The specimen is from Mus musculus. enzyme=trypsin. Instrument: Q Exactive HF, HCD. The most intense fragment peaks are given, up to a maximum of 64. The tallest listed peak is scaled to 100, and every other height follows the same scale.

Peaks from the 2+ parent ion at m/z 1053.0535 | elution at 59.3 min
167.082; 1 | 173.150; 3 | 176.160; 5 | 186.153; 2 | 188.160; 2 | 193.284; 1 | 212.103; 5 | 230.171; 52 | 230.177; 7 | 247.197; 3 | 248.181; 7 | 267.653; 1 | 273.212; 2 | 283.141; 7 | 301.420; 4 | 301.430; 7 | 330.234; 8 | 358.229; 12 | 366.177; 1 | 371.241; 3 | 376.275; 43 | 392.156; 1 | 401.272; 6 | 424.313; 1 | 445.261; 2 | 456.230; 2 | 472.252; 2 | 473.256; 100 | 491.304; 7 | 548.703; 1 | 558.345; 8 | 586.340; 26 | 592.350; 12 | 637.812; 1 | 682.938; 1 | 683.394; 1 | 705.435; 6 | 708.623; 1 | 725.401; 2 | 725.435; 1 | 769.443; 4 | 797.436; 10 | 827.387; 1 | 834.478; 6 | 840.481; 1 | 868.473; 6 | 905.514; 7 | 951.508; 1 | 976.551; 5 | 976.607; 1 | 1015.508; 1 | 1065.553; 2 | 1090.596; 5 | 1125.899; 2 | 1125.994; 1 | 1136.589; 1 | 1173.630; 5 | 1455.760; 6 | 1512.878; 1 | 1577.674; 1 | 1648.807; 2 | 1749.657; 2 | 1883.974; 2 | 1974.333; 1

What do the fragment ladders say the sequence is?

Precursor m/z = 1053.0535, charge = 2+, neutral mass = 2104.092 Da.

Take water plus a proton (19.018) as the start and read the y series from the C-terminus:
y1 376.275: +357.257 = K(+229.16)
y2 491.304: +115.029 = D
y3 592.350: +101.046 = T
y4 705.435: +113.085 = L/I
y5 834.478: +129.043 = E
y6 905.514: +71.036 = A
y7 976.551: +71.037 = A
y8 1090.596: +114.045 = N
From the last y ion to the intact peptide (MH+): 1014.50 = an unassigned stretch

Here is the b series, read from the N-terminus and starting from a proton (1.007):
b1 358.229: +357.222 = Q with the terminal +229.16
b2 473.256: +115.027 = D
b3 586.340: +113.084 = L/I
b4 683.394: +97.054 = P
b5 797.436: +114.042 = N
b6 868.473: +71.037 = A
b7 1015.508: +147.035 = M(+15.99)

The spectrum matches (+229.16)-QDLPNAM(+15.99)NAAEITDK(+229.16), whose calculated mass is 2104.088 Da. The masses do not tell L from I, so that choice is not read from the ladders.

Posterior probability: 99%
Peak labels: int PN at 212.103 | intact tag at 230.171 | int PNA at 283.141 | a1 at 330.234 | b1 at 358.229 | y1 at 376.275 | a2 at 445.261 | b2-NH3 at 456.230 | b2 at 473.256 | y2 at 491.304 | a3 at 558.345 | b3 at 586.340 | y3 at 592.350 | b4 at 683.394 | y4 at 705.435 | a5 at 769.443 | b5 at 797.436 | y5 at 834.478 | a6 at 840.481 | b6 at 868.473 | y6 at 905.514 | b7-CH4SO at 951.508 | y7 at 976.551 | b7 at 1015.508 | b8-CH4SO at 1065.553 | y8 at 1090.596 | b9-CH4SO at 1136.589 | y9-CH4SO at 1173.630 | y12-CH4SO at 1455.760